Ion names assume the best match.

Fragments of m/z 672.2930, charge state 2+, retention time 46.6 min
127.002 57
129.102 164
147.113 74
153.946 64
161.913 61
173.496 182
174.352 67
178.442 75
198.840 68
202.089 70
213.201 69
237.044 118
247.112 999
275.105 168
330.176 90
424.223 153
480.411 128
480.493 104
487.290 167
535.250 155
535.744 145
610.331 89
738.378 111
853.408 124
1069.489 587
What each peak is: 147.113 is y1 +K; 424.223 is y4 +YGG; 610.331 is y5 +K[Carboxymethyl]; 738.378 is y6 +Q; 853.408 is y7 +D; 1069.489 is y9 +SE; 535.250 is y9++; 275.105 is b2 +C[Carboxymethyl]I; 129.102 is y1-H2O; 247.112 is a2
Best hit: C[Carboxymethyl]ISEDQK[Carboxymethyl]YGGK
ID confidence: 0.75
Observed mass: 1342.571 Da

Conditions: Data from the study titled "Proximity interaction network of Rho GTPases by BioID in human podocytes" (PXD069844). This one is from Homo sapiens. Experimental condition: material: immortalized podocytes, streptavidin pulldown; treatment: BioID bait Rac1; genotype: nucleotide-free mutant. The proteins had been digested by trypsin. Measured on Orbitrap Fusion.